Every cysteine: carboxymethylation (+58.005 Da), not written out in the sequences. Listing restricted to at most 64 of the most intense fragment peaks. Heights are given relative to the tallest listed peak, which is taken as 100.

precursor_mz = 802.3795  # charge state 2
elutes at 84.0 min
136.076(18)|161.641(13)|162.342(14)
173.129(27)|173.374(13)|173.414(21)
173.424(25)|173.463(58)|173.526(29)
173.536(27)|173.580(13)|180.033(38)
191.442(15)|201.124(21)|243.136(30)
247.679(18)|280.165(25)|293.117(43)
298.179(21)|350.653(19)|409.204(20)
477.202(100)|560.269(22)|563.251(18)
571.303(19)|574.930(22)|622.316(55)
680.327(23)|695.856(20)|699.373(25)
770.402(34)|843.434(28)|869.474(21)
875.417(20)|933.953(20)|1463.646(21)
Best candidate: AVTEGIQAVEEPSIC
Posterior probability: 0.99
Modifications: only the fixed ones
Precursor error: -0.2 ppm
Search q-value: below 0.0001
Neutral mass: 1602.744 Da
Residues whose order the peaks leave open: A1-Q7, P12-S13
Peak identities:
  180.033 y(1)
  293.117 y(2)
  477.202 y(4)
  699.373 b(7)
  770.402 b(8)
  869.474 b(9)
  280.165 internal PSI-H2O
  298.179 internal PSI

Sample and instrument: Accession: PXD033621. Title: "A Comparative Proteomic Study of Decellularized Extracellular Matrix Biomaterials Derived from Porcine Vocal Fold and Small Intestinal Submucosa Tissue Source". Species of origin: Sus scrofa. The sample: material: vocal fold; treatment: native (not decellularized). Proteolytic enzyme: trypsin. Instrument used: Orbitrap Fusion.